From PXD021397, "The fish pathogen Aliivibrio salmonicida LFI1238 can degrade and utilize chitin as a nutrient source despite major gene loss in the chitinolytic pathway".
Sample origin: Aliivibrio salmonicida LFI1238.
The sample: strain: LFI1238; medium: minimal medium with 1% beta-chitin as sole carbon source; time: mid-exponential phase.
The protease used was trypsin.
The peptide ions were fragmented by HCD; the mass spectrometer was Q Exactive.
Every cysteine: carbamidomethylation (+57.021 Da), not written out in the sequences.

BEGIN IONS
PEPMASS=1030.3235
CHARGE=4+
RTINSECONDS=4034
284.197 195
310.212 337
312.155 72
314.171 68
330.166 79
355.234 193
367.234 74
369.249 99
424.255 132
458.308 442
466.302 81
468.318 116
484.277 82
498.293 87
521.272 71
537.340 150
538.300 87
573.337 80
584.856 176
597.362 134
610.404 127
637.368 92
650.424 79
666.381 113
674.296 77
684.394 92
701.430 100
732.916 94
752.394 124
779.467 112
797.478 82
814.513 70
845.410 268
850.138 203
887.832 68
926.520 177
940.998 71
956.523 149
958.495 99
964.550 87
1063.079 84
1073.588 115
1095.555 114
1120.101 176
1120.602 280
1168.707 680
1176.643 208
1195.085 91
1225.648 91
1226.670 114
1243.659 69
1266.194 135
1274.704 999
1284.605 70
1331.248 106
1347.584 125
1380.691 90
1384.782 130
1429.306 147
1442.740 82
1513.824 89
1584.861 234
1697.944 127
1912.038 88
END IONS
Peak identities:
  284.197 b3
  310.212 internal-PVL
  312.155 internal-LES-H2O
  314.171 internal-ALE
  330.166 internal-LES
  355.234 b4
  424.255 internal-PVIN
  458.308 y4
  468.318 b5
  538.300 internal-PVINN
  573.337 y5
  584.856 y10 2+
  597.362 b6
  637.368 internal-PVINNV
  666.381 b7-H2O
  684.394 b7
  701.430 y6
  779.467 b8-H2O
  797.478 b8
  814.513 y7
  850.138 y23 3+
  887.832 y24 3+
  926.520 b9
  956.523 y17 2+
  1063.079 y19 2+
  1073.588 b10
  1120.101 y20 2+
  1120.602 y20 2+ isotope
  1168.707 y10
  1176.643 y21 2+
  1243.659 b12-H2O
  1266.194 y23-NH3 2+
  1274.704 y23 2+
  1331.248 y24 2+
  1384.782 y12
  1429.306 y26 2+
  1513.824 y13
  1584.861 y14
  1697.944 y15
  1912.038 y17
Sequence: LAVALESIEFSTPVLPVINNVDVIAETDPEKIKDALVR (almost certain)
PTMs: none
Molecular formula: C186H309N45O59
Precursor error: +2.1 ppm
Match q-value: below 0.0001
Organism: Aliivibrio salmonicida
Observed mass: 4117.265 Da
Order taken from the database: L1-V3, S11-T12, P13-V14, P16-V17, N20-V21, D22-V23, T27-D28, P29-K31, A35-R38